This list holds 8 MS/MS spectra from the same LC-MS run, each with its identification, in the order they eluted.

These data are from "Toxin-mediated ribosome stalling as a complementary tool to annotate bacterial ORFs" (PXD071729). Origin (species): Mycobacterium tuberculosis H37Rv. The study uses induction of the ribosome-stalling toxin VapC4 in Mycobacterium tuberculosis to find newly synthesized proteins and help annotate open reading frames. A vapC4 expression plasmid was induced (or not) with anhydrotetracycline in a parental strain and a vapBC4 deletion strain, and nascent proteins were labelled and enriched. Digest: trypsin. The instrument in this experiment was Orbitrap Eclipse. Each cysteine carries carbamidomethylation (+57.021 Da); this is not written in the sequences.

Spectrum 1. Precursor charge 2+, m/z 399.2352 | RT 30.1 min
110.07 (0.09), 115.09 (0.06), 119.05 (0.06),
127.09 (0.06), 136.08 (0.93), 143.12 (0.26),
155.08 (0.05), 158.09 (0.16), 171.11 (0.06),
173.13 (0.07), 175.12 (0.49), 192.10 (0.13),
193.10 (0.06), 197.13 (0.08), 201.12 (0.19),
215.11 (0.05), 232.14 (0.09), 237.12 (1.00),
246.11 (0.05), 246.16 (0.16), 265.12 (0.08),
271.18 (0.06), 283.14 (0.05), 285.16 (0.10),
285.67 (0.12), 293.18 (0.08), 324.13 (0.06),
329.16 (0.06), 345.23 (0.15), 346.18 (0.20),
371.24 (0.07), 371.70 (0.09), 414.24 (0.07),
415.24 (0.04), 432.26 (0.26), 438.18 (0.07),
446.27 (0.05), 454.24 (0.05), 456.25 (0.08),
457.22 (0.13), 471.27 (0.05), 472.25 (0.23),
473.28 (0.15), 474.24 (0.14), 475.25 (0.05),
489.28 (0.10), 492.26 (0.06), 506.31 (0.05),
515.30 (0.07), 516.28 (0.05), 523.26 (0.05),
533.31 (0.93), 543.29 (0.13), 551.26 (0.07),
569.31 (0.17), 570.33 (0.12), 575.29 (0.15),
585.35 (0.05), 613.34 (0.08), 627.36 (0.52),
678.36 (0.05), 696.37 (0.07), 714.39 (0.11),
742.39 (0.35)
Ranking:
- AVGPQVAR	0.99
Chemical formula: C34H60N12O10
Calculated monoisotopic mass: 796.4555 Da
Precursor mass error: +0.4 ppm
Intensity explained: 24%
Backbone bonds with an ion: 6 of 7
Protein's organism: Mycobacterium tuberculosis
Assignments:
ion	m/z
a(2)	143.12
y(1)-NH3	158.09
b(2)	171.11
y(1)	175.12
y(2)	246.16
GPQ internal	283.14
y(5)++	285.67
y(3)	345.23
y(4)-NH3	456.25
y(4)	473.28
y(5)	570.33
y(6)	627.36
Probably mixed in: KRGEAAEIYTQNGR, 4+, precursor 398.96. Ions: y(2) 232.14, y(3) 346.18, b(4) 471.27, y(4) 474.24, y(5) 575.29, b(6) 613.34, b(7) 742.39

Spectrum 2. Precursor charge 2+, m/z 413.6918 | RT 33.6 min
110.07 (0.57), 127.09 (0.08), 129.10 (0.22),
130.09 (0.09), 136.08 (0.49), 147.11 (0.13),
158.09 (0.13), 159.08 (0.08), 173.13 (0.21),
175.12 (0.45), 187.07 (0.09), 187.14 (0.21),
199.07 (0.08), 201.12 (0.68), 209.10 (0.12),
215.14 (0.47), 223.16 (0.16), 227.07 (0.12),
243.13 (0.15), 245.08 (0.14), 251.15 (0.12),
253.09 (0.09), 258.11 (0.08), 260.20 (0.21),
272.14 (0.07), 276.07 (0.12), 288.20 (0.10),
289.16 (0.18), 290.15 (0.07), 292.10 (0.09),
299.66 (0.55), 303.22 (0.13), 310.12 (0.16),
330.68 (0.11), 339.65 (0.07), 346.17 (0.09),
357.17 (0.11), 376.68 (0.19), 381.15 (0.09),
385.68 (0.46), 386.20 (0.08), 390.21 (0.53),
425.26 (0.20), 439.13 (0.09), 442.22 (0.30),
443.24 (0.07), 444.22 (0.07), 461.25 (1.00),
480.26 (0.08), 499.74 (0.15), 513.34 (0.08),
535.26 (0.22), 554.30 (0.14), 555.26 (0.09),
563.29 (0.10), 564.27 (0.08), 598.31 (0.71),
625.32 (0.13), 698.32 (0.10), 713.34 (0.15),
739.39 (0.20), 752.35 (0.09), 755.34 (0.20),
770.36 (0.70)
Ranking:
- AGYCDLK	0.90
Chemical formula: C35H55N9O12S
Calculated monoisotopic mass: 825.3691 Da
Precursor mass error: -0.1 ppm
Intensity explained: 12%
Backbone bonds with an ion: 5 of 6
Protein's organism: Mycobacterium tuberculosis
Assignments:
ion	m/z
y(1)-H2O	129.10
y(1)-NH3	130.09
immonium Y	136.08
y(1)	147.11
y(2)	260.20
y(4)	535.26
y(5)	698.32
y(6)	755.34
Probably mixed in: LEDIGDHATGGR, 3+, precursor 414.20. Ions: y(1) 175.12, b(2) 243.13, y(3) 289.16, y(4) 390.21, y(5) 461.25, y(6) 598.31, y(7) 713.34, y(8) 770.36

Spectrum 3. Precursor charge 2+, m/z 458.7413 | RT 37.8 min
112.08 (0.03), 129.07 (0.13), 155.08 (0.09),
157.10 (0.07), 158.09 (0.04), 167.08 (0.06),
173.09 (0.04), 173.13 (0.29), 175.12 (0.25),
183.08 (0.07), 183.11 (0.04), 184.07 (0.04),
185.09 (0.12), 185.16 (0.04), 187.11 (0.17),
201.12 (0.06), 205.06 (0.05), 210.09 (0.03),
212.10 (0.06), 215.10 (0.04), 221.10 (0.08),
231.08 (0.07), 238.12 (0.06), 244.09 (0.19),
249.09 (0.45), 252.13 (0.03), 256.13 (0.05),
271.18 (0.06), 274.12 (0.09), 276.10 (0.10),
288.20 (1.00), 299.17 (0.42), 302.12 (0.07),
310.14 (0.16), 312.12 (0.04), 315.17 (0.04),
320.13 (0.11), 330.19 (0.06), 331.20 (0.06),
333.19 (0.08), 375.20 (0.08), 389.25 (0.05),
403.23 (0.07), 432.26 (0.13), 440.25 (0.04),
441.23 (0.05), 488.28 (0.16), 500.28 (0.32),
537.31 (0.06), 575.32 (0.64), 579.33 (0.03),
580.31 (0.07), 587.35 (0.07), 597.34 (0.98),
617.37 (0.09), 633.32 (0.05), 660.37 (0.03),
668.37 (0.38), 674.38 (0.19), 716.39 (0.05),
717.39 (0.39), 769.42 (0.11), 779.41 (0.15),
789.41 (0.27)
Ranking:
- EAEVLAER	0.90
Chemical formula: C38H65N11O15
Calculated monoisotopic mass: 915.4662 Da
Precursor mass error: +2.1 ppm
Intensity explained: 10%
Backbone bonds with an ion: 5 of 7
Protein's organism: Mycobacterium tuberculosis
Assignments:
ion	m/z
y(1)-NH3	158.09
a(2)	173.09
y(1)	175.12
b(2)-H2O	183.08
b(3)-H2O	312.12
y(3)	375.20
y(4)	488.28
y(5)	587.35
y(6)	716.39
y(7)-H2O	769.42
Probably mixed in: M(ox)TAPPDLR, 2+, precursor 458.73. Ions: b(2) 249.09, y(2) 288.20, b(3) 320.13, y(3) 403.23, y(4) 500.28, y(5) 597.34, y(6) 668.37

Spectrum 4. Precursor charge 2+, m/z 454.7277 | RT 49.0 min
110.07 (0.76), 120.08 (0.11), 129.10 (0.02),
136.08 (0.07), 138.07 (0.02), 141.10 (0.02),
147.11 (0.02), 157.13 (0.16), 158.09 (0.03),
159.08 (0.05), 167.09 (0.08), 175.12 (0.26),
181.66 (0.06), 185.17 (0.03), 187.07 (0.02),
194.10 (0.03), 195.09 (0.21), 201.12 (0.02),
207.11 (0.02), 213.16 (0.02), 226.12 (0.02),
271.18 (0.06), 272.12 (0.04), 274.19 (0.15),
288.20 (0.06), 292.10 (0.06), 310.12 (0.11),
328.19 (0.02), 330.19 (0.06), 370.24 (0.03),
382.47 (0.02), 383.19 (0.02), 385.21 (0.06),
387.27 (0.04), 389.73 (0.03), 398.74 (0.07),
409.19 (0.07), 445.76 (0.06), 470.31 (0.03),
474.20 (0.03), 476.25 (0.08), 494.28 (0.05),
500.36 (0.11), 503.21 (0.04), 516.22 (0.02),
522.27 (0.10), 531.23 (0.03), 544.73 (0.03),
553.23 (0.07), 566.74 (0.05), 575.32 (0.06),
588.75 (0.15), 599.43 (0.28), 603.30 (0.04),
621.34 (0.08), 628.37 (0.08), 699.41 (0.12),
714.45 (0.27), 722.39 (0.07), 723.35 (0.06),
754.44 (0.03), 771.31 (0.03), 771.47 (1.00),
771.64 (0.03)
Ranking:
- DAFVSDVR	0.90
Chemical formula: C39H61N11O14
Calculated monoisotopic mass: 907.4399 Da
Precursor mass error: +1.0 ppm
Intensity explained: 14%
Backbone bonds with an ion: 5 of 7
Protein's organism: Mycobacterium tuberculosis
Assignments:
ion	m/z
immonium F	120.08
y(1)-NH3	158.09
a(2)	159.08
y(1)	175.12
b(2)	187.07
y(2)	274.19
y(4)	476.25
y(5)	575.32
y(6)	722.39
Probably mixed in: HGDVLVIR, 2+, precursor 454.77. Ions: b(2) 195.09, y(2) 288.20, b(3) 310.12, y(3) 387.27, b(4) 409.19, y(4) 500.36, b(5) 522.27, y(5) 599.43, b(6) 621.34, y(6) 714.45, y(7) 771.47

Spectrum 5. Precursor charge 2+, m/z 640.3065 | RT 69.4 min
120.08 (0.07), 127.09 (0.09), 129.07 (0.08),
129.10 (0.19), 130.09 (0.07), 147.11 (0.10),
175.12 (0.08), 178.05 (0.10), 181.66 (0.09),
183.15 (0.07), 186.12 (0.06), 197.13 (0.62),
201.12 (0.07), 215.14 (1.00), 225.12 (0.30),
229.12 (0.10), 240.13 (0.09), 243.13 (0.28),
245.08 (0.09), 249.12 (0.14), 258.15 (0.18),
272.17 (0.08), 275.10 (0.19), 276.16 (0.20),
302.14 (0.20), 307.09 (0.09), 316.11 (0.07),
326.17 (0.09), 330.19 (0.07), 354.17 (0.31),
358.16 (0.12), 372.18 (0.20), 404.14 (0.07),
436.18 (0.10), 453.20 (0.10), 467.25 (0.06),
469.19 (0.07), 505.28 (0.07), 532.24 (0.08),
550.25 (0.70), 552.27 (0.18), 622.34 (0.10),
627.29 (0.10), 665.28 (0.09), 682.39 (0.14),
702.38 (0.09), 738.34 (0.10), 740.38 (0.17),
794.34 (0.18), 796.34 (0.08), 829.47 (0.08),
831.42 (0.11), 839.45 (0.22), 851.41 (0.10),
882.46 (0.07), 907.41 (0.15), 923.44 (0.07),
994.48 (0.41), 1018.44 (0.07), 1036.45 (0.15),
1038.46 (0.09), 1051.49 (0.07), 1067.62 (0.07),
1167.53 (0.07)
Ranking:
- IDEALFDAEEK	0.90
Chemical formula: C56H86N12O22
Calculated monoisotopic mass: 1278.5980 Da
Precursor mass error: +0.4 ppm
Intensity explained: 14%
Backbone bonds with an ion: 6 of 10
Protein's organism: Mycobacterium tuberculosis
Assignments:
ion	m/z
immonium F	120.08
y(1)-H2O	129.10
y(1)-NH3	130.09
y(1)	147.11
a(2)	201.12
b(2)	229.12
y(2)-H2O	258.15
y(2)	276.16
b(3)	358.16
y(6)	738.34
y(7)	851.41
y(9)	1051.49

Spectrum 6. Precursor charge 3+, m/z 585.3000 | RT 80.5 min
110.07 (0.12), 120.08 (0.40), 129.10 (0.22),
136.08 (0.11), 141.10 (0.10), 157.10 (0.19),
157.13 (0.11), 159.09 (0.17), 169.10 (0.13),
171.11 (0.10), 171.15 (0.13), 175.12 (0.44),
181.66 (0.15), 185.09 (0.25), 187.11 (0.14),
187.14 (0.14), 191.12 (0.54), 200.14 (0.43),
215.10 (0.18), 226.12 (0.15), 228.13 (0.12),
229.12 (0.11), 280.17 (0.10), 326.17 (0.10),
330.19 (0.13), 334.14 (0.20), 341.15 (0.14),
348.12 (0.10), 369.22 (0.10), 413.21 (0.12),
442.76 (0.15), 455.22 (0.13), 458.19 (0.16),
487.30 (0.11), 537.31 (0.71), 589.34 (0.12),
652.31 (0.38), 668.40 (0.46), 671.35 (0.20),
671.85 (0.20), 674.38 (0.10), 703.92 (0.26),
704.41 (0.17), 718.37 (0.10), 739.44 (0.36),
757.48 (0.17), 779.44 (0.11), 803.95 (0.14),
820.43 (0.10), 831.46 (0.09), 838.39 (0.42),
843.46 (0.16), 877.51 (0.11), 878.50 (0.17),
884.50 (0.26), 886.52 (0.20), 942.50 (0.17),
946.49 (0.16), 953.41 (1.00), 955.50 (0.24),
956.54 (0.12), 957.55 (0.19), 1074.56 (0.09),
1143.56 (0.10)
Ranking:
- SPLDPTSGDPLHPAPPR	0.90
Chemical formula: C77H120N22O25
Calculated monoisotopic mass: 1752.8795 Da
Precursor mass error: -0.8 ppm
Intensity explained: 24%
Backbone bonds with an ion: 7 of 16
Assignments:
ion	m/z
immonium H	110.07
a(2)	157.10
y(1)	175.12
b(2)	185.09
b(3)-H2O	280.17
PLD internal	326.17
y(3)	369.22
b(4)	413.21
y(8)++	442.76
PTSGD internal	458.19
y(5)	537.31
y(13)++	671.35
y(13)++ isotope	671.85
y(6)	674.38
y(8)	884.50
Probably mixed in: AFDWDQAYR, 2+, precursor 586.26. Ions: b(3) 334.14, y(5) 652.31, y(6) 838.39, y(7) 953.41

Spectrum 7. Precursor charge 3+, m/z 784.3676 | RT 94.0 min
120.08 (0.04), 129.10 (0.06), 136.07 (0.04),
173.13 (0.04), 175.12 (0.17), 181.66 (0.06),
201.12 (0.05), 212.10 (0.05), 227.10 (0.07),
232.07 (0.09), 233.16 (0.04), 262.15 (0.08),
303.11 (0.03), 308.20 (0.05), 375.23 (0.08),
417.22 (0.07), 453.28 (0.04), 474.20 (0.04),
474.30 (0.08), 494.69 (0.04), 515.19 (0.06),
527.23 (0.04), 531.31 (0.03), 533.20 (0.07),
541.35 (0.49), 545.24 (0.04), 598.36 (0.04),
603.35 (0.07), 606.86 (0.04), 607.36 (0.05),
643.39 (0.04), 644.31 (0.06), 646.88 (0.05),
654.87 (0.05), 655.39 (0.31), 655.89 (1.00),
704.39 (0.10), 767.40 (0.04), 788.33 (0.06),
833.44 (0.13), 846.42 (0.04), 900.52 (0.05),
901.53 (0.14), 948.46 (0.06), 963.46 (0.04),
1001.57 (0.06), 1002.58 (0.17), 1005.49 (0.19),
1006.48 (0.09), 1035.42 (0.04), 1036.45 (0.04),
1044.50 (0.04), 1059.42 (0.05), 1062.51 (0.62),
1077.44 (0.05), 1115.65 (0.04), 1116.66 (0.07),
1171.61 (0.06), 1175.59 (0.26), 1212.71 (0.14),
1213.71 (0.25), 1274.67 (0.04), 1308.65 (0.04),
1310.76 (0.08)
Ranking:
- ACATEPTGMSAVLGGDETEVLSR	0.99
Chemical formula: C95H159N27O38S2
Calculated monoisotopic mass: 2350.0781 Da
Precursor mass error: +1.2 ppm
Intensity explained: 38%
Backbone bonds with an ion: 16 of 22
Protein's organism: Mycobacterium tuberculosis
Assignments:
ion	m/z
y(1)	175.12
b(2)	232.07
y(2)	262.15
b(3)	303.11
y(3)	375.23
y(7)++	417.22
PTGMS internal	474.20
y(4)	474.30
b(5)-H2O	515.19
b(5)	533.20
PTGMSA internal	545.24
y(5)	603.35
y(6)	704.39
b(8)	788.33
y(7)	833.44
y(8)	948.46
y(9)	1005.49
y(10)-H2O	1044.50
b(11)-H2O	1059.42
y(10)	1062.51
b(11)	1077.44
y(11)	1175.59
y(12)	1274.67

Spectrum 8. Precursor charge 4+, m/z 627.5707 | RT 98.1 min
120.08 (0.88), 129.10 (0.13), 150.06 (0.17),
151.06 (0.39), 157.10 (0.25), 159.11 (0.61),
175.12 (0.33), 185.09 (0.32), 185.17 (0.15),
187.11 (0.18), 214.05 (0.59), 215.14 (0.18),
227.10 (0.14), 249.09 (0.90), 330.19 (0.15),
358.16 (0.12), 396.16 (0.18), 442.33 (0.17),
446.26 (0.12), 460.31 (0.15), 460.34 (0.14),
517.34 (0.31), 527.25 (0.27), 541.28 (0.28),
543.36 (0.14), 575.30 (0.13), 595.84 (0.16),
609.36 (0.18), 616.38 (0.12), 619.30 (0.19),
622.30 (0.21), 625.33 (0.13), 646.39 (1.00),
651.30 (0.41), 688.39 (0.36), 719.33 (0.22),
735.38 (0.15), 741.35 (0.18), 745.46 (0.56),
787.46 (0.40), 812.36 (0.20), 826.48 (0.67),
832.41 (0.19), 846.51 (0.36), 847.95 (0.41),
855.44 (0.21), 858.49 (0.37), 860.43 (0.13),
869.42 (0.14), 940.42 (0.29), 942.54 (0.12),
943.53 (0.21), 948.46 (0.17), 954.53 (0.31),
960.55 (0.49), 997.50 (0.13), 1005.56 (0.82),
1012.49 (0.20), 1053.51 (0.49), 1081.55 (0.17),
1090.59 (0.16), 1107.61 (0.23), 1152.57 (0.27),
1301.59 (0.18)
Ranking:
- TM(ox)IQARPEDAGDVFNTVETIKR	0.90
Chemical formula: C106H175N31O37S
Calculated monoisotopic mass: 2506.2486 Da
Precursor mass error: +2.0 ppm
Intensity explained: 35%
Backbone bonds with an ion: 9 of 21
Protein's organism: Mycobacterium tuberculosis
Assignments:
ion	m/z
immonium F	120.08
y(1)	175.12
b(2)-CH4SO	185.09
b(2)	249.09
y(4)	517.34
y(5)	646.39
b(12)++	651.30
y(6)	745.46
y(7)	846.51
y(8)-H2O	942.54
y(8)-NH3	943.53
y(8)	960.55
y(9)-NH3	1090.59
y(9)	1107.61
b(12)	1301.59